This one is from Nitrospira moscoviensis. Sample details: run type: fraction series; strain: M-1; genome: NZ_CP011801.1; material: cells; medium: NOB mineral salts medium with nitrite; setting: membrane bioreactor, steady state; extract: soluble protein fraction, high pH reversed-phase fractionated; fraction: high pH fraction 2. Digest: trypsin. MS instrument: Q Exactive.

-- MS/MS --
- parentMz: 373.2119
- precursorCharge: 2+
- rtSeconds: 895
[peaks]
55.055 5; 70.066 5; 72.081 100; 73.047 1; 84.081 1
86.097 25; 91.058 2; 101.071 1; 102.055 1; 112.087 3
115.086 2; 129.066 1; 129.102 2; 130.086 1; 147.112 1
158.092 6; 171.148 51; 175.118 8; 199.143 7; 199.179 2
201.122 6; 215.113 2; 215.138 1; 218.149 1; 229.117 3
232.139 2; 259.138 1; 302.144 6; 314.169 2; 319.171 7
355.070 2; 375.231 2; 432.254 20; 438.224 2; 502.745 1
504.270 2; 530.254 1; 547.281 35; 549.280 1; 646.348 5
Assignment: VVDISGR
Probability: 99%
Modifications: none
Formula: C31H56N10O11
Monoisotopic mass: 744.4130 Da
Share of listed intensity explained: 88%
Bonds covered: 6 of 6
From protein: Transcription elongation factor GreA (greA, A0A0K2GFI0)
Protein positions: 73-79
Species: Nitrospira moscoviensis
Measured neutral mass: 744.409 Da
Residues the ladder does not order: none
Peak assignments:
imm V: 72.081
a2: 171.148
y5: 547.281
imm L/I: 86.097
y4: 432.254
y1: 175.118
y3: 319.171
b2: 199.143
y3-NH3: 302.144
internal IS: 201.122
y1-NH3: 158.092
y6: 646.348
internal DI: 229.117
imm R-NH3: 112.087
b3: 314.169
y2: 232.139
y2-NH3: 215.113
y5-NH3: 530.254